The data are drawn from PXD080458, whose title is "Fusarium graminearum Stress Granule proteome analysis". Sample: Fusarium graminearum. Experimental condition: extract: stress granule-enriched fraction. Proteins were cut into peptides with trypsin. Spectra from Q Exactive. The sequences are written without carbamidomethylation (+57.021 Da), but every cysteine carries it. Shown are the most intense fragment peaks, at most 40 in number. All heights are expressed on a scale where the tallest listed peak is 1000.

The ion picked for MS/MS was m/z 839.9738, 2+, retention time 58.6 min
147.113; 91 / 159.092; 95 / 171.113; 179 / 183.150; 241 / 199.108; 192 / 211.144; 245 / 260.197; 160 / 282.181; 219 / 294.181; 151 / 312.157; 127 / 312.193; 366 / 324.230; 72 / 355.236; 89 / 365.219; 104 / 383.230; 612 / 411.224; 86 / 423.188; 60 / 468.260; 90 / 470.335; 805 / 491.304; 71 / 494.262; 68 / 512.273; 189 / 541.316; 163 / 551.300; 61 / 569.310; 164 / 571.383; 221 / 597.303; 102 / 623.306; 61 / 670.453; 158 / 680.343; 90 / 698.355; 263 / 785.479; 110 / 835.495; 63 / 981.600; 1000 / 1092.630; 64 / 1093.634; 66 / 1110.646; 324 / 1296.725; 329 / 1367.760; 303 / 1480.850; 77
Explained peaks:
981.60	y9
470.34	y4
383.23	b4
312.19	b3
1296.73	y11
1110.65	y10
1367.76	y12
698.36	b6
211.14	int. PI
183.15	int. PI-CO
571.38	y5
282.18	int. PIA
199.11	b2
512.27	int. PVDVT
171.11	a2
569.31	b5
541.32	a5
260.20	y2
670.45	y6
294.18	b3-H2O
312.16	int. PVD
785.48	y7
365.22	b4-H2O
597.30	int. PIAWE
159.09	imm(W)
147.11	y1
680.34	b6-H2O
468.26	int. PIAW
355.24	a4
411.22	int. PVDV
1480.85	y13
324.23	int. PII
491.30	y9++
1093.63	y10-H2O 13C
1092.63	y10-H2O
551.30	b5-H2O
Interpretation: TPIAWEPVDVTPIIK, probability 99%
PTMs: none
Chemical formula: C80H127N17O22
Backbone bonds with an ion: 11 of 14
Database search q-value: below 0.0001
Source protein: Isocitrate dehydrogenase [NAD] subunit 2, mitochondrial (FUG_LOCUS187906, A0A2H3FRB4)
Location: 78-92
Organism: Gibberella zeae
Stretches of unproven order: T1-P2, P7-V8, P12-I13